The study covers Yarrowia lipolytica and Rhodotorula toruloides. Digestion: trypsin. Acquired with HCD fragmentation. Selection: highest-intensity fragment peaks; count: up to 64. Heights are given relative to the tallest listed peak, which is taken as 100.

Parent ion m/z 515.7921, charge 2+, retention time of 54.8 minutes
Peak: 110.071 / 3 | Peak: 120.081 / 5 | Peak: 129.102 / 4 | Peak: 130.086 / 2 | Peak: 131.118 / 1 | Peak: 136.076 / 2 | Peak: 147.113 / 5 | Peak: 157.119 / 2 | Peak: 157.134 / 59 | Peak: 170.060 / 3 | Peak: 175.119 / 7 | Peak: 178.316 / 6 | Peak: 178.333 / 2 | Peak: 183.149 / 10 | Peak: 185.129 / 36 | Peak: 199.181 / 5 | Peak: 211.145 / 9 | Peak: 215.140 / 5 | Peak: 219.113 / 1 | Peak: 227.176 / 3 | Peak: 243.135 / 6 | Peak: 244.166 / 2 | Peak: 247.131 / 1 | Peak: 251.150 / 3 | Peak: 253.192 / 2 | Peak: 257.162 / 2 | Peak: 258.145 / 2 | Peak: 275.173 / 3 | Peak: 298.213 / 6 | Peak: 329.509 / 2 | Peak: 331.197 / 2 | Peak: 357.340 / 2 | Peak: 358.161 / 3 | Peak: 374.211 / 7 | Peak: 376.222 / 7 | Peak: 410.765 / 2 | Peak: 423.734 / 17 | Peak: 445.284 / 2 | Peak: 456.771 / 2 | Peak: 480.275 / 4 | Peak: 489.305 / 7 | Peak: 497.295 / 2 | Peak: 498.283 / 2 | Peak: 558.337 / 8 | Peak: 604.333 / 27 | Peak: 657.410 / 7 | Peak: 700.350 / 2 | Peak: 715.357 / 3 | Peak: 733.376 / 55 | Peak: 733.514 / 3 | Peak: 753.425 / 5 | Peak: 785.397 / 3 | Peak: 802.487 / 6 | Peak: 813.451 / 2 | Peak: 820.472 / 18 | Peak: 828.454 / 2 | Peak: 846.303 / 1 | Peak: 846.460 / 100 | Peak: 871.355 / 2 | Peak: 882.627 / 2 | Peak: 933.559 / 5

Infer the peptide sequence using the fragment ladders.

The precursor ion (m/z 515.7921, charge 2+) has a neutral mass of 1029.570 Da.

Starting from water plus a proton (19.018), the y series reads from the C-terminus:
y1 147.113: +128.095 = K
y2 275.173: +128.060 = Q
y3 376.222: +101.049 = T
y4 489.305: +113.083 = L/I
y5 604.333: +115.028 = D
y6 733.376: +129.043 = E
y7 846.460: +113.084 = L/I
MH+ exceeds the last y ion by 184.12, corresponding to possibly A + L/I (order not shown)

For the b series, read from the N-terminus and start from a proton (1.007):
b2 185.129: +184.122 = possibly A + L/I (order not shown)
b3 298.213: +113.084 = L/I

Sequence with mass gaps: [gap 184.122]LEDLTQK. L is written for L/I.

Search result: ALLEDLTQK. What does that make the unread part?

AL accounts for the 184.122 gap (calc. 184.121).
Calculated mass 1029.571 Da; observed 1029.570 Da.

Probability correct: 0.99
Annotation: 846.460 y7 | 157.134 a2 | 733.376 y6 | 185.129 b2 | 604.333 y5 | 423.734 y7^2 | 376.222 y3 | 489.305 y4 | 243.135 int(LE) | 298.213 b3 | 147.113 y1 | 215.140 int(LT) | 199.181 int(LL-28) | 480.275 y8^2 | 129.102 y1-18 | 275.173 y2 | 227.176 int(LL) | 358.161 int(LED) | 258.145 y2-17 | 130.086 y1-17 | 828.454 y7-18 | 257.162 y2-18